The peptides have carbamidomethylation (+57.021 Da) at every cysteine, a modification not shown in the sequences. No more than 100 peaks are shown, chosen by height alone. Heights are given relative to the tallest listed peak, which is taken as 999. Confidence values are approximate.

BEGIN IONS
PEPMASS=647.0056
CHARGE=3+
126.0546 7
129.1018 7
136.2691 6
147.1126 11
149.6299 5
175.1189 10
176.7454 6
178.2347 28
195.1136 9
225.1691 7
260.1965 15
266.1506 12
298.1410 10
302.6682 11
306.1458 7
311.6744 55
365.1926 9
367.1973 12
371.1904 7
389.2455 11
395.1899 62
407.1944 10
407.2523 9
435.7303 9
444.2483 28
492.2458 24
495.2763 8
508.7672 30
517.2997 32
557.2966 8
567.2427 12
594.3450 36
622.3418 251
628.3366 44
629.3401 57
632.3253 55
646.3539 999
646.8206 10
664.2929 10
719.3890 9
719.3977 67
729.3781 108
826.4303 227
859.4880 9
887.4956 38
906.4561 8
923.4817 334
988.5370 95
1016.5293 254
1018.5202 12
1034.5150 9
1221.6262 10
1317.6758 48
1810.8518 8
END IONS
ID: RLHSQPPAEPPPN[Deamidated]GAEIK
Confidence in the match: almost certain, 99%
Modifications: deamidation on N13
Calculated monoisotopic mass: 1937.9959 Da
Error: -0.5 ppm
Backbone bonds with an ion: 12 of 17
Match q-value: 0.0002
Source protein: RalBP1-associated Eps domain-containing protein 1 (LOC113508968, A0A7E5X5G3)
Protein positions: 505-522
Observed mass: 1937.995 Da
Residues the ladder does not order: R1-H3, S4-Q5, P7-A8, G14-A15
Ions assigned: 147.1126 is y1, 260.1965 is y2, 389.2455 is y3, 517.2997 is y5, 632.3253 is y6, 729.3781 is y7, 365.1926 is y7++, 826.4303 is y8, 923.4817 is y9, 1317.6758 is y13, 407.2523 is b3, 622.3418 is b5, 311.6744 is b5++, 719.3977 is b6, 887.4956 is b8, 444.2483 is b8++, 1016.5293 is b9, 508.7672 is b9++, 557.2966 is b10++, 129.1018 is y1-H2O, 906.4561 is y9-NH3, 1034.5150 is y10-H2O, 302.6682 is b5-H2O++, 435.7303 is b8-NH3++, 594.3450 is a5, 859.4880 is a8, 988.5370 is a9, 195.1136 is int. PP, 266.1506 is int. PPA, 298.1410 is int. PAE, 371.1904 is int. GAEI, 395.1899 is int. PPAE, 407.1944 is int. PPPN[Deamidated], 492.2458 is int. PPAEP, 567.2427 is int. PPN[Deamidated]GAE

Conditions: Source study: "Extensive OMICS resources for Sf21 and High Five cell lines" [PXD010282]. The study's record names Spodoptera frugiperda and Trichoplusia ni. Conditions of this sample: strain: High Five; material: cells; extract: tryptic peptides, high pH reversed-phase prefractionated; method: MaxQuant Andromeda peak list, HCD FTMS. The sample was digested using trypsin. The software merged each recognised isotope cluster into one peak at charge 1.